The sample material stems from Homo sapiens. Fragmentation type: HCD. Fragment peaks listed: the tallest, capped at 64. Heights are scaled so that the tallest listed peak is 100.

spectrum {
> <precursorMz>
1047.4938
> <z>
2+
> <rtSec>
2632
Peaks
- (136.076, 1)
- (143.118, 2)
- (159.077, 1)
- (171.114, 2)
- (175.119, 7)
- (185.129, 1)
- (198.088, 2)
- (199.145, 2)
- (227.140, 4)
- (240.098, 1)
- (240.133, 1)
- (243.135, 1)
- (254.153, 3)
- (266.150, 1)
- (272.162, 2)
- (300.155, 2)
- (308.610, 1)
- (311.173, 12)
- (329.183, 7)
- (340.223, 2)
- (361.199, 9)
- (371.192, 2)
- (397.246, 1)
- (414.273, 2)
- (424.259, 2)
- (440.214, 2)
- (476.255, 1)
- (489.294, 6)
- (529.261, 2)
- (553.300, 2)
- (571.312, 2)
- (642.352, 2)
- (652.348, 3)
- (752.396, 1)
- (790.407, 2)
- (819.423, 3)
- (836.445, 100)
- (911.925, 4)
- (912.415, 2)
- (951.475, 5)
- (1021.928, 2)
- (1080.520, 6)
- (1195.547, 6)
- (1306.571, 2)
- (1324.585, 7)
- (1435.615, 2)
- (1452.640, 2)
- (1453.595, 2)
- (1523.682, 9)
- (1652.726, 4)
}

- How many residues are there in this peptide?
  Peptide length = 18 residues.

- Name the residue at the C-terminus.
  R = arginine.

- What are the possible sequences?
  1. SALGLEAQEDEDPSYKWR, probability 99%

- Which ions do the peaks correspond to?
  136.076 is imm. Y; 143.118 is int LG-CO; 159.077 is b2+; 171.114 is int LG; 175.119 is y1+; 185.129 is int AL; 243.135 is int LE; 254.153 is b3-H2O+; 272.162 is b3+; 300.155 is int GLE; 311.173 is b4-H2O+; 329.183 is b4+; 361.199 is y2+; 371.192 is int GLEA; 424.259 is b5-H2O+; 476.255 is int PSYK; 489.294 is y3+; 553.300 is b6-H2O+; 571.312 is b6+; 642.352 is b7+; 752.396 is b8-H2O+; 819.423 is y6-NH3+; 836.445 is y6+; 911.925 is y15++; 951.475 is y7+; 1080.520 is y8+; 1195.547 is y9+; 1306.571 is y10-H2O+; 1324.585 is y10+; 1435.615 is y11-NH3+; 1452.640 is y11+; 1523.682 is y12+; 1652.726 is y13+

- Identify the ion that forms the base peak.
  Peak at m/z 836.445, assigned y6+: the last 6 residues (PSYKWR), charge 1+.

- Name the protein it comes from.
  Rho guanine nucleotide exchange factor 35 (ARHGEF35, A5YM69), residues 34 to 51 (not unique: other genes encoding it, 1).

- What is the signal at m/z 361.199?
  The ion observed at m/z 361.199 is y2+. It represents the last 2 residues (WR), charge 1+.